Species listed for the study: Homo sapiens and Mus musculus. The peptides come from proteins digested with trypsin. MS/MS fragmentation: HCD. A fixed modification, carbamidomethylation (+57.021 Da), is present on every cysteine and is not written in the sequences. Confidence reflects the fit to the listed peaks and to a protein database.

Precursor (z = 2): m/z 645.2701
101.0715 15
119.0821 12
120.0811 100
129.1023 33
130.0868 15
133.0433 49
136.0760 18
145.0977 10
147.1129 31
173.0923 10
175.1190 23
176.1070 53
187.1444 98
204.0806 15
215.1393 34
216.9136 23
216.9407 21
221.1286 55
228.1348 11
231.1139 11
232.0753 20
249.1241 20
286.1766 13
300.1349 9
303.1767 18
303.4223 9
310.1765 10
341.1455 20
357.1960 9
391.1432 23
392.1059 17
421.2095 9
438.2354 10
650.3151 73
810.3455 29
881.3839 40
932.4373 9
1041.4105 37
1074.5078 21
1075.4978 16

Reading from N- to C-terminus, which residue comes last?
Lysine, i.e. K.

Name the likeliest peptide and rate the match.
FTCACPDQYK (high, 99%)

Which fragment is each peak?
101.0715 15 imm Q
119.0821 12 ?
120.0811 100 imm F
129.1023 33 y1-H2O
130.0868 15 y1-NH3
133.0433 49 imm C(cam)
136.0760 18 imm Y
145.0977 10 ?
147.1129 31 y1
173.0923 10 ?
175.1190 23 ?
176.1070 53 ?
187.1444 98 ?
204.0806 15 internal-CA-CO
215.1393 34 ?
216.9136 23 ?
216.9407 21 ?
221.1286 55 a2
228.1348 11 ?
231.1139 11 b2-H2O
232.0753 20 internal-CA
249.1241 20 b2
286.1766 13 ?
300.1349 9 ?
303.1767 18 ?
303.4223 9 ?
310.1765 10 y2
341.1455 20 internal-PDQ
357.1960 9 ?
391.1432 23 b3-H2O
392.1059 17 internal-CAC
421.2095 9 y3-NH3
438.2354 10 y3
650.3151 73 y5
810.3455 29 y6
881.3839 40 y7
932.4373 9 ?
1041.4105 37 y8
1074.5078 21 ?
1075.4978 16 ?

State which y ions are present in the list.
y1, y2, y3, y5, y6, y7 and y8.

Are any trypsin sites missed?
No missed sites.

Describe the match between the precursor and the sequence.
By calculation the m/z is 645.2681, which means an error of +3.1 ppm.